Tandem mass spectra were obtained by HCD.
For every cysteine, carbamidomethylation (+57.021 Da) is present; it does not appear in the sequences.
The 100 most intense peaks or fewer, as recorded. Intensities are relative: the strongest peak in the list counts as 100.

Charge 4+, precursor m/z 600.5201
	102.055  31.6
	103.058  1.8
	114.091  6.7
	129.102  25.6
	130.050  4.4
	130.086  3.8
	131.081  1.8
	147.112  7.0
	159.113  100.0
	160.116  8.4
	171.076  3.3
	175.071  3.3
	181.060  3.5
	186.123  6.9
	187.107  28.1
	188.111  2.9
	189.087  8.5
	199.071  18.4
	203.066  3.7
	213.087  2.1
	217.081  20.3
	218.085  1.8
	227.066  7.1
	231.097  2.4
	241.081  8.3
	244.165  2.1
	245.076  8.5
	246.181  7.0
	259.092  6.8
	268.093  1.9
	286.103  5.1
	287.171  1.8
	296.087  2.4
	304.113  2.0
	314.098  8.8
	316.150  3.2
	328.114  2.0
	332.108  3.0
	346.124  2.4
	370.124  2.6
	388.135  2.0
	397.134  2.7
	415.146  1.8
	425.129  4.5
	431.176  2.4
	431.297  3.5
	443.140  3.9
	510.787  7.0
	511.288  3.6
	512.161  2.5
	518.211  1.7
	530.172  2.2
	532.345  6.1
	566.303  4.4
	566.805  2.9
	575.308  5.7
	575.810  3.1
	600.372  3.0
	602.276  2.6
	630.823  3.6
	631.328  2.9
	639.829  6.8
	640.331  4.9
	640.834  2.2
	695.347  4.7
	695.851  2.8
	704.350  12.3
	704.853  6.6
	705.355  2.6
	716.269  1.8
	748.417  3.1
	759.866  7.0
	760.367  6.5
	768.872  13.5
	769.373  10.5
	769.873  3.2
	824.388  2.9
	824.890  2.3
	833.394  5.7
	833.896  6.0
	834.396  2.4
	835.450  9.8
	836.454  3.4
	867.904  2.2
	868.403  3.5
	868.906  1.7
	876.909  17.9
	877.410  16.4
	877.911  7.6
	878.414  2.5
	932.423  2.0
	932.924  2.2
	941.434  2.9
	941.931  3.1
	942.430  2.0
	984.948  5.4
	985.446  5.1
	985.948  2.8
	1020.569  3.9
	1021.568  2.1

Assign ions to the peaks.
mz,ion
147.112,y(1) +K
246.181,y(2) +V
431.297,y(4) +GK
532.345,y(5) +T
748.417,y(7) +SE
835.450,y(8) +S
1020.569,y(10) +GK
510.787,y(10)(2+)
575.308,y(11)(2+) +E
639.829,y(12)(2+) +E
704.350,y(13)(2+) +E
768.872,y(14)(2+) +E
833.394,y(15)(2+) +E
876.909,y(16)(2+) +S
941.434,y(17)(2+) +E
984.948,y(18)(2+) +S
187.107,b(2) +SV
316.150,b(3) +E
431.176,b(4) +D
518.211,b(5) +S
129.102,y(1)-18
130.086,y(1)-17
566.303,y(11)-18(2+)
630.823,y(12)-18(2+)
695.347,y(13)-18(2+)
759.866,y(14)-18(2+)
824.388,y(15)-18(2+)
867.904,y(16)-18(2+)
868.403,y(16)-17(2+)
932.423,y(17)-18(2+)
716.269,b(7)-18
159.113,a(2)
175.071,internal SS
186.123,internal GK
189.087,internal SE-28
199.071,internal SE-18
203.066,internal DS
213.087,internal ET-18
217.081,internal SE
227.066,internal ED-18
231.097,internal ET
241.081,internal EE-18
245.076,internal ED
259.092,internal EE
286.103,internal SES-18
287.171,internal TGK
304.113,internal SES
314.098,internal EDS-18
328.114,internal ESE-18
332.108,internal EDS
346.124,internal ESE
370.124,internal EEE-18
388.135,internal EEE
102.055,E immonium
103.058,E immonium 13C
160.116,a(2) 13C
188.111,b(2) 13C
218.085,internal SE 13C
511.288,y(10)(2+) 13C
566.805,y(11)-18(2+) 13C
575.810,y(11)(2+) 13C
631.328,y(12)-18(2+) 13C
640.331,y(12)(2+) 13C
640.834,y(12)(2+) 13C2
695.851,y(13)-18(2+) 13C
704.853,y(13)(2+) 13C
705.355,y(13)(2+) 13C2
760.367,y(14)-18(2+) 13C
769.373,y(14)(2+) 13C
769.873,y(14)(2+) 13C2
824.890,y(15)-18(2+) 13C
833.896,y(15)(2+) 13C
834.396,y(15)(2+) 13C2
836.454,y(8) 13C
868.906,y(16)-17(2+) 13C
877.410,y(16)(2+) 13C
877.911,y(16)(2+) 13C2
878.414,y(16)(2+) 13C3
932.924,y(17)-18(2+) 13C
941.931,y(17)(2+) 13C
942.430,y(17)(2+) 13C2
985.446,y(18)(2+) 13C
985.948,y(18)(2+) 13C2
1021.568,y(10) 13C

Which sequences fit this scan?
SVEDSESEEEEEGKSSETGKVK (near certain, 99%)

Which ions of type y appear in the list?
y1, y2, y4, y5, y7, y8, y10, y11, y12, y13, y14, y15, y16, y17 and y18.